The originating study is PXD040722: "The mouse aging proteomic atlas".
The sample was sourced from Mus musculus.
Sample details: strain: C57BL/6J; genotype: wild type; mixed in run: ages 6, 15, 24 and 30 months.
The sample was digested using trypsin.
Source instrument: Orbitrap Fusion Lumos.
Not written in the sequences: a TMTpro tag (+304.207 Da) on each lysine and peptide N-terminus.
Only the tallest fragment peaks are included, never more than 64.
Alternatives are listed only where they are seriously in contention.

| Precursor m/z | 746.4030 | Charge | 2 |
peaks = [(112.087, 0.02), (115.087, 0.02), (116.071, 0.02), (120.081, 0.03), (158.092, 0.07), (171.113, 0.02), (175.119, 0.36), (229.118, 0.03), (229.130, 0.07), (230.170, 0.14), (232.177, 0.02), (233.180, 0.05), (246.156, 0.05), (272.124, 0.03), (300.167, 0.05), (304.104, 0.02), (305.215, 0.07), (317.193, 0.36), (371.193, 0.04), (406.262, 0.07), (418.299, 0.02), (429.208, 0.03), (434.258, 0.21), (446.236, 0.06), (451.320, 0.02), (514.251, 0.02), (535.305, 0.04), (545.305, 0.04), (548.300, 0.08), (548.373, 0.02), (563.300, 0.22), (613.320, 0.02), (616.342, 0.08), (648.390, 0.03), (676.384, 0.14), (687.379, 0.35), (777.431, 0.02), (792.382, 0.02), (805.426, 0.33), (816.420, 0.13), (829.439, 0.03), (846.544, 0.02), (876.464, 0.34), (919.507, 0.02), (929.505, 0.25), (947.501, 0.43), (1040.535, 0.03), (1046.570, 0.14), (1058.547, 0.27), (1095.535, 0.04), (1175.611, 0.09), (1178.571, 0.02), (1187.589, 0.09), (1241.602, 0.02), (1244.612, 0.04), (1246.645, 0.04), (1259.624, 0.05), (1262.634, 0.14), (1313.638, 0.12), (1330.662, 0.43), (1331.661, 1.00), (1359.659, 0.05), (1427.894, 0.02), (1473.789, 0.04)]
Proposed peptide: EEIEAAVEAAR
Probability correct: 99%
PTMs: only the fixed ones
Theoretical neutral mass: 1490.7901 Da
Precursor error: +0.9 ppm
Cleavages seen: 10 of 10
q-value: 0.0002
Order taken from the database: none
Annotation: y1 at 175.119 | y2 at 246.156 | y3 at 317.193 | y4 at 446.236 | y5 at 545.305 | y6 at 616.342 | y7 at 687.379 | y8 at 816.420 | y9 at 929.505 | y10 at 1058.547 | b1 at 434.258 | b2 at 563.300 | b3 at 676.384 | b4 at 805.426 | b5 at 876.464 | b6 at 947.501 | b7 at 1046.570 | b8 at 1175.611 | b9 at 1246.645 | y1-NH3 at 158.092 | y2-NH3 at 229.130 | y3-NH3 at 300.167 | y4-NH3 at 429.208 | y10-H2O at 1040.535 | a1 at 406.262 | a2 at 535.305 | a3 at 648.390 | a4 at 777.431 | a6 at 919.507 | internal AV at 171.113 | internal VE at 229.118 | internal EAA at 272.124 | internal EAAV at 371.193 | immonium R-NH3 at 112.087 | intact tag at 305.215